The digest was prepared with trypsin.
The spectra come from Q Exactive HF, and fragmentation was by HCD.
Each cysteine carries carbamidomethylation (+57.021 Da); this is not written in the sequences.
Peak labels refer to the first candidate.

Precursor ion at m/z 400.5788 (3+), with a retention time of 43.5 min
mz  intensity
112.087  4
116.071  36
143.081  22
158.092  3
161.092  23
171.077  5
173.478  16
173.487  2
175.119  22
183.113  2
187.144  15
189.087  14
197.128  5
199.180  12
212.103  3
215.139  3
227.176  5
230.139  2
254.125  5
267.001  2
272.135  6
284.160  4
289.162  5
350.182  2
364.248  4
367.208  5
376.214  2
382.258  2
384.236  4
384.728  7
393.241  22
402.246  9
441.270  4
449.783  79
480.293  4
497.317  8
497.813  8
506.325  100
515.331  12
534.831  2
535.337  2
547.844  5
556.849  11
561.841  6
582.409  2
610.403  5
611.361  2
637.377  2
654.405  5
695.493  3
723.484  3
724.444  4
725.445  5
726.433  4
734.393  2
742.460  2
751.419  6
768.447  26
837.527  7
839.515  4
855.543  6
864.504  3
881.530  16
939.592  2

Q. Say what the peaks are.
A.
506.325: y8^2
449.783: y7^2
768.447: y6-NH3
161.092: a2
175.119: y1
393.241: y6^2
881.530: y7-NH3
187.144: int. TL-CO
189.087: b2
515.331: y4
199.180: int. LL-CO
556.849: y9^2
402.246: y3
497.317: y4-H2O
497.813: y8-NH3^2
384.728: y6-NH3^2
272.135: y2-NH3
171.077: b2-H2O
197.128: int. TL-H2O
654.405: y5-NH3
227.176: int. LL
289.162: y2
547.844: y9-H2O^2
384.236: y3-H2O
284.160: b3-H2O
441.270: y7-NH3^2
112.087: immonium R-NH3
215.139: int. TL
158.092: y1-NH3

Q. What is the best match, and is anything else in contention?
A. STLLNRLLNR
Reliability: firm, 99%

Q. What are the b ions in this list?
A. b2.

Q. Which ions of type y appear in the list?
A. y1, y2, y3, y4, y6, y7, y8 and y9.

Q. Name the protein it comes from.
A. Probable GTP-binding protein EngB (yihA, T0DHK1), residues 37 to 46.